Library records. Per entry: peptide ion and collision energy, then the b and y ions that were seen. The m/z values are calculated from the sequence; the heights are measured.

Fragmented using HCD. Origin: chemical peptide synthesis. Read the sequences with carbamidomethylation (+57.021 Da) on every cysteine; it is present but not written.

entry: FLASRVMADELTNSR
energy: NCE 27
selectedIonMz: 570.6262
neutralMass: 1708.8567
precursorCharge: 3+
x: [175.12, 261.16, 295.67, 332.20, 376.19, 403.22, 477.24, 496.26, 560.78, 590.33, 674.40, 689.84, 719.37, 725.36, 781.90, 805.44, 834.40, 876.48, 905.43, 991.50, 1120.55]
int: [7, 109, 6, 10, 23, 6, 114, 18, 14, 67, 9, 96, 42, 999, 166, 9, 28, 16, 26, 30, 40]
annotation: ["y1", "b2", "y5(2+)", "b3", "y3", "b7(2+)", "y4", "b9(2+)", "b10(2+)", "y5", "b6", "y12(2+)", "y6", "y13(2+)", "y14(2+)", "b7", "y7", "b8", "y8", "b9", "b10"]

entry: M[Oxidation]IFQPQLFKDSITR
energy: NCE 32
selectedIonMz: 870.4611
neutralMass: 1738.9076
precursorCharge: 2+
x: [175.12, 261.13, 276.17, 408.20, 476.28, 536.25, 591.31, 602.84, 719.40, 740.40, 796.94, 866.47, 979.56, 1107.62, 1204.67, 1332.73, 1479.80]
int: [50, 251, 19, 285, 153, 73, 42, 250, 57, 99, 15, 135, 88, 56, 999, 107, 71]
annotation: ["y1", "b2", "y2", "b3", "y4", "b4", "y5", "y10(2+)", "y6", "y12(2+)", "y13(2+)", "y7", "y8", "y9", "y10", "y11", "y12"]

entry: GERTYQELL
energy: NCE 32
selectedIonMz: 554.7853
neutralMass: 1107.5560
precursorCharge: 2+
x: [132.10, 245.19, 368.17, 432.70, 444.22, 607.28, 735.34, 864.38, 977.47]
int: [154, 108, 29, 57, 42, 144, 213, 999, 195]
annotation: ["y1", "y2", "b6(2+)", "b7(2+)", "b4", "b5", "b6", "b7", "b8"]

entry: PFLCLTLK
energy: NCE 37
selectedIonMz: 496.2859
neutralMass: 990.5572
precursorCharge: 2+
x: [147.11, 245.13, 260.20, 361.24, 474.33, 518.24, 634.36, 747.44, 894.51]
int: [871, 779, 356, 504, 367, 226, 541, 999, 813]
annotation: ["y1", "b2", "y2", "y3", "y4", "b4", "y5", "y6", "y7"]